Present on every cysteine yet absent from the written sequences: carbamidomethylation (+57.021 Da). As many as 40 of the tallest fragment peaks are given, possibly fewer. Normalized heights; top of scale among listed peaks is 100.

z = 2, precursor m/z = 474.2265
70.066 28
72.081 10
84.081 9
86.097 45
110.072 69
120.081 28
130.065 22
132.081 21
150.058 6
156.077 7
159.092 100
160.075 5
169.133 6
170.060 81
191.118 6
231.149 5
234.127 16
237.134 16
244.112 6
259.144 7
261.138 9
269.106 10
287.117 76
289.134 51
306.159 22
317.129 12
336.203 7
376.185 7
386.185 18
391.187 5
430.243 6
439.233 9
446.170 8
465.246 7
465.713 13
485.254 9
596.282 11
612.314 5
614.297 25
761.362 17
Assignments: 72.081 is imm. V; 110.072 is imm. H; 120.081 is imm. F; 150.058 is y1; 159.092 is imm. W; 237.134 is internal VH; 269.106 is y2-H2O; 287.117 is y2; 306.159 is a2; 336.203 is internal VVH; 376.185 is internal FEV; 386.185 is y3; 465.246 is internal EVVH; 465.713 is parent-NH3 2+; 485.254 is y4; 596.282 is y5-H2O; 614.297 is y5; 761.362 is y6
Top hit: WFEVVHM
Confidence in the match: confident, 99%
Modifications: none | Formula: C46H62N10O10S | Protein: Dedicator of cytokinesis protein 2 (DOCK2, Q92608) | Protein positions: 1481-1487 | Species: Homo sapiens

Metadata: Organism of origin: Homo sapiens. The technique used to fragment the peptides was HCD.